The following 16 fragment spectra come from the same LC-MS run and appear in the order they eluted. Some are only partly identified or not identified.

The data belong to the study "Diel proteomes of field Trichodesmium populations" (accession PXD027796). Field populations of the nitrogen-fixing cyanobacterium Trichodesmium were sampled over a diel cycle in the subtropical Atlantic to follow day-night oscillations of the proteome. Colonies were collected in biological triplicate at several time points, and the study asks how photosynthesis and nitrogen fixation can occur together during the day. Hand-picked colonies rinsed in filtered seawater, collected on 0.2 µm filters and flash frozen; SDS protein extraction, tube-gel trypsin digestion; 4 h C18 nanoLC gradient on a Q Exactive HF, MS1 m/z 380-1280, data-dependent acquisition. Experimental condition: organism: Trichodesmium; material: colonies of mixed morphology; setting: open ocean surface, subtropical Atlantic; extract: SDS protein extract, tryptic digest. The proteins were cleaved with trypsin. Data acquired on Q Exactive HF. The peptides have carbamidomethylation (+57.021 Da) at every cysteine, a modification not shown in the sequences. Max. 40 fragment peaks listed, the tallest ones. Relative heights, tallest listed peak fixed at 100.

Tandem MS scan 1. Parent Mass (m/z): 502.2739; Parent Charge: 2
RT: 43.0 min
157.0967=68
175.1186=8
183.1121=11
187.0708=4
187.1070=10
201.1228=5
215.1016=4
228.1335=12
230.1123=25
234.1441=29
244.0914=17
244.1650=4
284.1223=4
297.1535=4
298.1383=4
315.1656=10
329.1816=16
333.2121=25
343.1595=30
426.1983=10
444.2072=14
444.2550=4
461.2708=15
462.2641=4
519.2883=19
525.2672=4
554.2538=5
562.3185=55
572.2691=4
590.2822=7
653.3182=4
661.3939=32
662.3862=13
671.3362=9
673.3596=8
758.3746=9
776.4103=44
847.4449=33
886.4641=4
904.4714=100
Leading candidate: VGADVTQVSK - high, 99%
Modifications: none
Bond coverage: 8 of 9
Ion assignments: y2 234.1441 | y3 333.2121 | y4 461.2708 | y5 562.3185 | y7 776.4103 | y8 847.4449 | y9 904.4714 | b2 157.0967 | b3 228.1335 | b4 343.1595 | b7 671.3362 | y9-18 886.4641 | b6-18 525.2672 | b7-18 653.3182 | a4 315.1656 | internal-VT-18 183.1121 | internal-AD 187.0708 | internal-VS 187.1070 | internal-VT 201.1228 | internal-DV 215.1016 | internal-TQ 230.1123 | internal-GAD 244.0914 | internal-VTQ 329.1816 | internal-DVTQ 444.2072

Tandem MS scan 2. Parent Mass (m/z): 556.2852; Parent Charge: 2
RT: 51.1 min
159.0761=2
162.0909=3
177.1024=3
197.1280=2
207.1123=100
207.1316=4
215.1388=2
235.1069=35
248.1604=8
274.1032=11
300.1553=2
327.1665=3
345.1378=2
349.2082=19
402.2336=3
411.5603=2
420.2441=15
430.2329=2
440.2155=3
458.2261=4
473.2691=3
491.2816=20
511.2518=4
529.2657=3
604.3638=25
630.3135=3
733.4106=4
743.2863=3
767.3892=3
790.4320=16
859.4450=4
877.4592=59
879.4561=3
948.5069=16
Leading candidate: YASGELAATTK - high, 99%
Modifications: none
Bond coverage: 9 of 10
Ion assignments: y2 248.1604 | y3 349.2082 | y4 420.2441 | y5 491.2816 | y6 604.3638 | y7 733.4106 | y8 790.4320 | y9 877.4592 | y10 948.5069 | b2 235.1069 | y4-18 402.2336 | y5-18 473.2691 | y9-18 859.4450 | y9-18^2 430.2329 | a2 207.1123 | internal-AS 159.0761 | internal-SGE 274.1032 | internal-GEL 300.1553 | internal-ASGE 345.1378

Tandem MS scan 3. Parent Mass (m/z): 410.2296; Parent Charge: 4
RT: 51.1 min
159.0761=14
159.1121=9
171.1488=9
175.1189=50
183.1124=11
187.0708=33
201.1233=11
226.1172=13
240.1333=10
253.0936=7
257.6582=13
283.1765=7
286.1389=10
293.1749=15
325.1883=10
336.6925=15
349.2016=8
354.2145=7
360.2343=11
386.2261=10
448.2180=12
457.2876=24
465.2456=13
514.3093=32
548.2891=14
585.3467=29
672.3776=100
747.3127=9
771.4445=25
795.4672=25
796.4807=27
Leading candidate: EKPQVGEVVSAGPGKR - fairly high, 90%
Modifications: none
Bond coverage: 7 of 15
Ion assignments: y1 175.1189 | y3 360.2343 | y4 457.2876 | y5 514.3093 | y5^2 257.6582 | y6 585.3467 | y6^2 293.1749 | y7 672.3776 | y7^2 336.6925 | y8 771.4445 | y8^2 386.2261 | b2-18 240.1333 | b4-18 465.2456 | internal-SA 159.0761 | internal-GE 187.0708 | internal-PQ 226.1172 | internal-PGK 283.1765 | internal-VGE 286.1389 | internal-PQV 325.1883 | internal-KPQ 354.2145

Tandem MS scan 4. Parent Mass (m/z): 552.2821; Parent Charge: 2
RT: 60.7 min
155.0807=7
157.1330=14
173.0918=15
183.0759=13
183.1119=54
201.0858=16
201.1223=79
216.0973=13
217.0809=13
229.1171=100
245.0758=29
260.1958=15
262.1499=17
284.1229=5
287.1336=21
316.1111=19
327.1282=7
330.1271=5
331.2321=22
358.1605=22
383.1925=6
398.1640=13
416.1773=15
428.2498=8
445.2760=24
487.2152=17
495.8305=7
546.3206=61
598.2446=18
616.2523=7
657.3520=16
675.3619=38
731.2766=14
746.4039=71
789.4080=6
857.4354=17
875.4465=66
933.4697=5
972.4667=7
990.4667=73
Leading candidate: LDEAETNALK - high, 99%
Modifications: none
Bond coverage: 8 of 9
Ion assignments: y2 260.1958 | y3 331.2321 | y4 445.2760 | y5 546.3206 | y6 675.3619 | y7 746.4039 | y8 875.4465 | y9 990.4667 | b2 229.1171 | b3 358.1605 | y4-17 428.2498 | y6-18 657.3520 | y8-18 857.4354 | y9-18 972.4667 | a2 201.1223 | internal-EA-28 173.0918 | internal-EA-18 183.0759 | internal-EA 201.0858 | internal-TN 216.0973 | internal-DE-28 217.0809 | internal-DE 245.0758 | internal-TNA 287.1336 | internal-DEA 316.1111 | internal-EAE 330.1271 | internal-AETN 416.1773

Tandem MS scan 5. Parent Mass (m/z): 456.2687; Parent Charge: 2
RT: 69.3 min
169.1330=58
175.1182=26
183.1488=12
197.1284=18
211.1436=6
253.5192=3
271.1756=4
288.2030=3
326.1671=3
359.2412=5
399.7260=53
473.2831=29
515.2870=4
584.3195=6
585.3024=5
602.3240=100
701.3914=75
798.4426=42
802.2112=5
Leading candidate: IPVENAIR - low, 55%; IPVENALR - low, 40%
Ion assignments for the first candidate: y1 175.1182 | y2 288.2030 | y3 359.2412 | y4 473.2831 | y5 602.3240 | y6 701.3914 | y7 798.4426 | y7^2 399.7260 | b2 211.1436 | y2-17 271.1756 | y5-18 584.3195 | y5-17 585.3024 | a2 183.1488 | internal-PV-28 169.1330 | internal-PV 197.1284

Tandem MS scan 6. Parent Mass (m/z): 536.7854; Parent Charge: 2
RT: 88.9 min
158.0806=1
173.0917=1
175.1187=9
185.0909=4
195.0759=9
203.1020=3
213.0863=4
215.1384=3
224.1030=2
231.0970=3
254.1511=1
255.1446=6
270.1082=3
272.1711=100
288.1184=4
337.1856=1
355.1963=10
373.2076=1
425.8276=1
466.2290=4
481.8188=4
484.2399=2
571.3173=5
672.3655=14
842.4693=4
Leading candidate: ETGITALDPR - high, 99%
Modifications: none
Bond coverage: 6 of 9
Ion assignments: y1 175.1187 | y2 272.1711 | y5 571.3173 | y6 672.3655 | y8 842.4693 | b2 231.0970 | b3 288.1184 | y2-17 255.1446 | b2-18 213.0863 | b3-18 270.1082 | b5-18 484.2399 | a2 203.1020 | internal-TA 173.0917 | internal-IT 215.1384 | internal-TGIT 373.2076

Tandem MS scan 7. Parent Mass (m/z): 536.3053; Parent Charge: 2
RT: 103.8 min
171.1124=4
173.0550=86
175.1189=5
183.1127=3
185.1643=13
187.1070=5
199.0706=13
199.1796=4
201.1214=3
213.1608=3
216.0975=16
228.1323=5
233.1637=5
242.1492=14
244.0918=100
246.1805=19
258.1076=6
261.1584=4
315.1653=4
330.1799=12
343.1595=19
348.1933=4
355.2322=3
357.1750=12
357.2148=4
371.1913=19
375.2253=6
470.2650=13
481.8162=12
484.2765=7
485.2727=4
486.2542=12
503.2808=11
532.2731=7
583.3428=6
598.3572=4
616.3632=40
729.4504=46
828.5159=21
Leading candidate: DGAVILQEVK - high, 99%
Modifications: none
Bond coverage: 7 of 9
Ion assignments: y2 246.1805 | y3 375.2253 | y4 503.2808 | y5 616.3632 | y6 729.4504 | y7 828.5159 | b2 173.0550 | b3 244.0918 | b4 343.1595 | y3-18 357.2148 | y4-18 485.2727 | y4-17 486.2542 | y5-18 598.3572 | a3 216.0975 | a4 315.1653 | internal-AV 171.1124 | internal-VI-28 185.1643 | internal-VI 213.1608 | internal-GAV 228.1323 | internal-LQ 242.1492 | internal-QE 258.1076 | internal-ILQ 355.2322 | internal-QEV 357.1750 | internal-LQE 371.1913 | internal-ILQE 484.2765

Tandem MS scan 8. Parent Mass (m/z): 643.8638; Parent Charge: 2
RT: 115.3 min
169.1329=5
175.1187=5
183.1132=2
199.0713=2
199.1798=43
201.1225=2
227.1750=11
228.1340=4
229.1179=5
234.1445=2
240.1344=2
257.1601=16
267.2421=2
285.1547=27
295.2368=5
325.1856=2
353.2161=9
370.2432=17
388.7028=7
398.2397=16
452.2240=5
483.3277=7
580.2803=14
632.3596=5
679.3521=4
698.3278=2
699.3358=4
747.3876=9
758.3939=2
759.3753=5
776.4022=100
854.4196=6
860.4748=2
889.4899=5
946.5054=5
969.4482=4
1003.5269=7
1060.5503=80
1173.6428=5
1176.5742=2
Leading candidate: IIGGGLPVGAYGGR - high, 99%
Modifications: none
Bond coverage: 10 of 13
Ion assignments: y1 175.1187 | y4 452.2240 | y6 580.2803 | y7 679.3521 | y8 776.4022 | y8^2 388.7028 | y9 889.4899 | y10 946.5054 | y11 1003.5269 | y12 1060.5503 | y13 1173.6428 | b2 227.1750 | b5 398.2397 | y8-17 759.3753 | a2 199.1798 | a5 370.2432 | internal-IGG 228.1340 | internal-IGGG 285.1547 | internal-GGLP 325.1856

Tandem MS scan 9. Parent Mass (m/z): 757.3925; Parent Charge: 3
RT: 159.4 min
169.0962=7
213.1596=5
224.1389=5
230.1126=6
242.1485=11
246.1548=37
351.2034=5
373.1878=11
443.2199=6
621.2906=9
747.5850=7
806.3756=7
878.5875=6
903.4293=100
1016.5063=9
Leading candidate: QLMPAVTIGNTQIPANPYDAR - fairly high, 90%
Modifications: none
Bond coverage: 7 of 20
Ion assignments: y2 246.1548 | y5 621.2906 | y7 806.3756 | y8 903.4293 | y9 1016.5063 | b2 242.1485 | b3 373.1878 | b2-18 224.1389 | internal-PA 169.0962 | internal-TQ 230.1126

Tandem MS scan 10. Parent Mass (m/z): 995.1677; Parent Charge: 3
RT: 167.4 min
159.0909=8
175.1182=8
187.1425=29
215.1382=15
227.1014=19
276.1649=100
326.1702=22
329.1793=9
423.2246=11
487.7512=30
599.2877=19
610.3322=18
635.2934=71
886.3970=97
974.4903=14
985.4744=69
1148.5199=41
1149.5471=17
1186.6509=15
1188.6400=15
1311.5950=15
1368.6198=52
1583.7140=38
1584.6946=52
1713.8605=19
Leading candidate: LTPEVVAHVNQLVSQGYYVGTEHADTR - fairly high, 90%
Modifications: none
Bond coverage: 11 of 26
Ion assignments: y1 175.1182 | y2 276.1649 | y5 599.2877 | y8 886.3970 | y9 985.4744 | y10 1148.5199 | y11 1311.5950 | y12 1368.6198 | y14 1583.7140 | b2 215.1382 | b11 1188.6400 | b4-18 423.2246 | a2 187.1425 | internal-PE 227.1014 | internal-PEV 326.1702

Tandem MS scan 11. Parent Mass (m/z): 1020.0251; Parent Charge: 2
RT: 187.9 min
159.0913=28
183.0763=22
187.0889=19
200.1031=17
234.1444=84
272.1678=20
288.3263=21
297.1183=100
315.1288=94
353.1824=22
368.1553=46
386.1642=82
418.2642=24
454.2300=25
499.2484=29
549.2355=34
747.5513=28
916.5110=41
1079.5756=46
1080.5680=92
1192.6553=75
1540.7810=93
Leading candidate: EANALGQYIYGEAQLAISK - fairly high, 90%
Modifications: none
Bond coverage: 8 of 18
Ion assignments: y2 234.1444 | y4 418.2642 | y9 916.5110 | y10 1079.5756 | y11 1192.6553 | y14 1540.7810 | b3 315.1288 | b4 386.1642 | b5 499.2484 | b2-18 183.0763 | b3-18 297.1183 | b4-18 368.1553 | internal-AQ 200.1031

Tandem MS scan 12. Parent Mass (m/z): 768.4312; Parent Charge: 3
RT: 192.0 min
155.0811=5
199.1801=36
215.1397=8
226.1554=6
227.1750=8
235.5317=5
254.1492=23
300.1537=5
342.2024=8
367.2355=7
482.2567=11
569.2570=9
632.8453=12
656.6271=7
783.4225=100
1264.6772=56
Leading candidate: IIDAEGLTLLPGVIDPQVHFR - low, 60%; anything else - low, 40%
Ion assignments: y6 783.4225 | y11 1264.6772 | y11^2 632.8453 | b2 227.1750 | b3 342.2024 | a2 199.1801 | internal-PG 155.0811 | internal-LT 215.1397 | internal-PGV 254.1492 | internal-IDA 300.1537 | internal-LPGV 367.2355 | internal-PGVID 482.2567

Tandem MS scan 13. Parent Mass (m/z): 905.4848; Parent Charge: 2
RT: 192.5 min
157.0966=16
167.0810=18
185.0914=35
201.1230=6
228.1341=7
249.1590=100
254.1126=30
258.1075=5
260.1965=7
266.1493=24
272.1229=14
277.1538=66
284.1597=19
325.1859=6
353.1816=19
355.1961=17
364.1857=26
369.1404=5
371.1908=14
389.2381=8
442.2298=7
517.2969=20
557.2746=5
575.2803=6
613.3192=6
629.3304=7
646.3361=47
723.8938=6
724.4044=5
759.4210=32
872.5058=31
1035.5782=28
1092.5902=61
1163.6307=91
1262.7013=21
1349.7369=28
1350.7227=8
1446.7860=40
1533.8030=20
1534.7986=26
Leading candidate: YLSPSVAGYLIEQELK - high, 99%
Modifications: none
Bond coverage: 13 of 15
Ion assignments: y2 260.1965 | y3 389.2381 | y4 517.2969 | y5 646.3361 | y6 759.4210 | y7 872.5058 | y8 1035.5782 | y9 1092.5902 | y10 1163.6307 | y11 1262.7013 | y12 1349.7369 | y13 1446.7860 | y13^2 723.8938 | y14 1533.8030 | b2 277.1538 | b3 364.1857 | b6-18 629.3304 | a2 249.1590 | internal-SP-28 157.0966 | internal-SP-18 167.0810 | internal-SP 185.0914 | internal-LS 201.1230 | internal-VAG 228.1341 | internal-SPS-18 254.1126 | internal-EQ 258.1075 | internal-PSV-18 266.1493 | internal-SPS 272.1229 | internal-PSV 284.1597 | internal-IEQ-18 353.1816 | internal-PSVA 355.1961 | internal-IEQ 371.1908 | internal-PSVAGY 575.2803 | y14+i 1534.7986

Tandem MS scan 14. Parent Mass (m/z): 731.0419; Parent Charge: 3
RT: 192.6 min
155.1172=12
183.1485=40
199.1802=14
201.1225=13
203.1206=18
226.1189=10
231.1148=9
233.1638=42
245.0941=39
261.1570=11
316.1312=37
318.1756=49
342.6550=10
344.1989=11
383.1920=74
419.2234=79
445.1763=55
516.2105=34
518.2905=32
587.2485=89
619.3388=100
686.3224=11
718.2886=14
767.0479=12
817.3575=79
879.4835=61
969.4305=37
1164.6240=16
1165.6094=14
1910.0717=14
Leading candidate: VMPM(ox)AEAAPLGDLFITVTGNK - medium, 80%; VM(ox)PMAEAAPLGDLFITVTGNK - very low, 10%
Ion assignments for the first candidate: y2 261.1570 | y3 318.1756 | y4 419.2234 | y5 518.2905 | y6 619.3388 | y8 879.4835 | y11 1164.6240 | b2 231.1148 | b8 817.3575 | a2 203.1206 | internal-TV 201.1225 | internal-PM(ox) 245.0941 | internal-PM(ox)A 316.1312 | internal-PLGD 383.1920 | internal-PM(ox)AE 445.1763 | internal-PM(ox)AEA 516.2105 | internal-PM(ox)AEAA 587.2485

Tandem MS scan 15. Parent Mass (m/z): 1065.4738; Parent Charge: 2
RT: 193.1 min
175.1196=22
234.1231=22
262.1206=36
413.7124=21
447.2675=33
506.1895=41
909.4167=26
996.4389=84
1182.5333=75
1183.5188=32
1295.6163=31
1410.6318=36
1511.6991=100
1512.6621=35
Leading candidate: NFDELTDLWGEM(ox)SDSAKR - fairly high, 90%
Modifications: oxidation on M12
Bond coverage: 8 of 17
Ion assignments: y1 175.1196 | y9 996.4389 | y10 1182.5333 | y11 1295.6163 | y12 1410.6318 | y13 1511.6991 | b2 262.1206 | b4 506.1895 | a2 234.1231

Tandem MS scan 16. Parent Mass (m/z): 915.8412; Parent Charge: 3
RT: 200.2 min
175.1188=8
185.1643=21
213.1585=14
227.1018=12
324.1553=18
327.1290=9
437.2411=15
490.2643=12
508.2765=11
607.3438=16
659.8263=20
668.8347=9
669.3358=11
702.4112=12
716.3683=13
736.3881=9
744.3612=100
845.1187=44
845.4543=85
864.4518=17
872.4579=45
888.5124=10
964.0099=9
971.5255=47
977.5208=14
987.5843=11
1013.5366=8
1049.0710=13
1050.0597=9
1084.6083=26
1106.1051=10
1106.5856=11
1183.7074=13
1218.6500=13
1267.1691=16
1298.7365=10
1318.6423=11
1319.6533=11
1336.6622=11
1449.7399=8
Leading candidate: VLPPEIAVKEQENTIIVKPQEQSR - high, 99%
Modifications: none
Bond coverage: 12 of 23
Ion assignments: y1 175.1188 | y5^2 324.1553 | y6 744.3612 | y7 872.4579 | y8 971.5255 | y9 1084.6083 | y11 1298.7365 | y16^2 964.0099 | y17^2 1013.5366 | y18^2 1049.0710 | y21^2 1218.6500 | y22^2 1267.1691 | y22^3 845.1187 | b2 213.1585 | b7-18 702.4112 | a2 185.1643 | internal-PE 227.1018 | internal-PPEIA 508.2765 | internal-PPEIAV 607.3438 | y22^3+i 845.4543